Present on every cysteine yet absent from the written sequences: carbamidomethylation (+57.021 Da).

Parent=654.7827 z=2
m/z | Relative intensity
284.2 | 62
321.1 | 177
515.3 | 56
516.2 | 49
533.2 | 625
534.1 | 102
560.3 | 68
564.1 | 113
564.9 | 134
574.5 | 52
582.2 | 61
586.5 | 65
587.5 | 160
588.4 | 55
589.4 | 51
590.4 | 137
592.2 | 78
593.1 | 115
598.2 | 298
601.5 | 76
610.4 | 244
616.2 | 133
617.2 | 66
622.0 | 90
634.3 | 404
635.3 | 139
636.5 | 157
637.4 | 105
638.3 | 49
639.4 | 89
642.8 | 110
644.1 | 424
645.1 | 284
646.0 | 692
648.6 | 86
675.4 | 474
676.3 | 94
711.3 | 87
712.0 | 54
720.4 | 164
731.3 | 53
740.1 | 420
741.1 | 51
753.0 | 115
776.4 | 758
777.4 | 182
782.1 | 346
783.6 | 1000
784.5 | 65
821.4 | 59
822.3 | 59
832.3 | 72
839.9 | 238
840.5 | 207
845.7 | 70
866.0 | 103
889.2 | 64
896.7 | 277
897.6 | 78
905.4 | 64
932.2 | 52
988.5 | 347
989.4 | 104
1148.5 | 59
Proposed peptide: NTGMETPTGVCAA
Certainty: confident, 99%
Modified residues: only the fixed ones
Elemental formula: C51H85N15O21S2
Theoretical neutral mass: 1307.5486 Da
Explained intensity: 41%
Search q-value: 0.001
From protein: Monocyte differentiation antigen CD14 (CD14, P08571)
Protein positions: 231-243
Protein's organism: Homo sapiens
Termini: one end was not made by the enzyme
Order not shown by the fragments: N1-M4, G9-V10
Peak labels: 776.4 -> y8, 646.0 -> parent-H2O++, 533.2 -> b5, 675.4 -> y7, 634.3 -> b6, 988.5 -> b10, 777.4 -> y8 iso1, 321.1 -> y3, 635.3 -> b6 iso1, 616.2 -> b6-H2O, 989.4 -> b10 iso1, 534.1 -> b5 iso1, 676.3 -> y7 iso1, 832.3 -> b8, 560.3 -> y6-H2O, 905.4 -> y9, 1148.5 -> b11, 515.3 -> b5-H2O, 731.3 -> b7

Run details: The sample was sourced from Homo sapiens. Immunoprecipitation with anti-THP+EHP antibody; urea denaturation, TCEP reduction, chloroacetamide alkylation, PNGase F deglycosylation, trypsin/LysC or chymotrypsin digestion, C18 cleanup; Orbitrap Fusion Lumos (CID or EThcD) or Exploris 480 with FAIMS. Proteins were proteolysed with trypsin. The fragments were produced by CID. MS2 resolution: low (0.5 m/z tolerance).